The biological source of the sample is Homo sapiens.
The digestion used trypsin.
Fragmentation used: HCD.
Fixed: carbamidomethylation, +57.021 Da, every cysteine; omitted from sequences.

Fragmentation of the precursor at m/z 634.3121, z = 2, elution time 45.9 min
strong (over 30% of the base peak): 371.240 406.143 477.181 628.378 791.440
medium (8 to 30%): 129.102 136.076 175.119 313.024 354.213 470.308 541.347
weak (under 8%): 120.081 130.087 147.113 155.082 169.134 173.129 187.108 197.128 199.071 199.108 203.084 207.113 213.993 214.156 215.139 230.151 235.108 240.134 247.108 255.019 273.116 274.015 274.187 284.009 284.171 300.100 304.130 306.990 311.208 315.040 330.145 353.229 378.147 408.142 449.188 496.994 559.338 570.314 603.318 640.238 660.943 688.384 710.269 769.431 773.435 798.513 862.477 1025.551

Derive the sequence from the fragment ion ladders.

A precursor at m/z 634.3121 with charge 2+ means a neutral mass of 1266.610 Da.

Take water plus a proton (19.018) as the start and read the y series from the C-terminus:
y1 175.119: +156.101 = R
y2 274.187: +99.068 = V
y3 371.240: +97.053 = P
y4 470.308: +99.068 = V
y5 541.347: +71.039 = A
y6 628.378: +87.031 = S
y7 791.440: +163.062 = Y
y8 862.477: +71.037 = A
Remaining mass between the last y ion and MH+: 405.14 = unidentified residues

The b ladder begins at 1.007 (a proton) and is read from the N-terminus:
b 406.143: +405.136 = unidentified residues
b 477.181: +71.038 = A
b 640.238: +163.057 = Y

These steps get as far as [gap 405.136]AYSAVPVR, leaving the gaps open.

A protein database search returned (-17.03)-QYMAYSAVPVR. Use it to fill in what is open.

- (-17.03)-QYM: calculated 405.136, observed 405.136
The whole peptide comes to 1266.607 Da, against 1266.610 measured.

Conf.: high
Annotation:
ion	m/z
y1	175.119
y2	274.187
y3	371.240
y4	470.308
y5	541.347
y6	628.378
y7	791.440
y8	862.477
b3	406.143
b4	477.181
b5	640.238
y3-H2O	353.229
y3-NH3	354.213
y7-H2O	773.435
a2	247.108
a3	378.147
a4	449.188
int(VP-CO)	169.134
int(VP)	197.128
int(MA)	203.084
int(AY-CO)	207.113
int(AY)	235.108
imm(Y)	136.076